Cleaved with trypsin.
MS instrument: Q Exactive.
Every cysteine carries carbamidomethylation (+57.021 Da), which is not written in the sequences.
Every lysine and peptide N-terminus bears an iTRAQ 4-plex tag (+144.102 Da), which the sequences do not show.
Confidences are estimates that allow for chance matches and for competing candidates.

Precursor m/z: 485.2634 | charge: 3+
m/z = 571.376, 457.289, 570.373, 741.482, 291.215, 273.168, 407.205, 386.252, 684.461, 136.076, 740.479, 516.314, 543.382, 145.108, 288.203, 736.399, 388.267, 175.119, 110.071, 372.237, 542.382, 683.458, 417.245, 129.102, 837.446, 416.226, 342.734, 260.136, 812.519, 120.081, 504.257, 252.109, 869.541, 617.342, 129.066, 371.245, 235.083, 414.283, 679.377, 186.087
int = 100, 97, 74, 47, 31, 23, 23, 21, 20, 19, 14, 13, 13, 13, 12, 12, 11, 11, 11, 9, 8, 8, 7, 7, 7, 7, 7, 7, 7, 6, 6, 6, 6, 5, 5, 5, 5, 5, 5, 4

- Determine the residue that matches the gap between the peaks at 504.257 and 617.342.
  That is a gap of 113.085, so it matches leucine or isoleucine (L/I) (residue mass 113.084).

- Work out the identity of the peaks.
  - y1 +R, 175.119
- y2 +L, 288.203
- y3 +E, 417.245
- y4 +V, 516.314
- y5 +Y, 679.377
- y6 +G, 736.399
- y7 +T, 837.446
- b1 +D, 260.136
- b2 +F, 407.205
- b3 +P, 504.257
- b4 +L, 617.342
- imm(F), 120.081
- imm(Y), 136.076
- cleaved tag, 145.108

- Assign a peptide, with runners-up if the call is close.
  DFPLTGYVELR
ID confidence: high, 99%

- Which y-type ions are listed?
  y1, y2, y3, y4, y5, y6 and y7.

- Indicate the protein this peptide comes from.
  NADH dehydrogenase [ubiquinone] iron-sulfur protein 3, mitochondrial (Ndufs3, Q9DCT2), residues 200 to 210.

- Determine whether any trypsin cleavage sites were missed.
  Missed cleavages: none.

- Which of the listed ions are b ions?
  b1, b2, b3 and b4.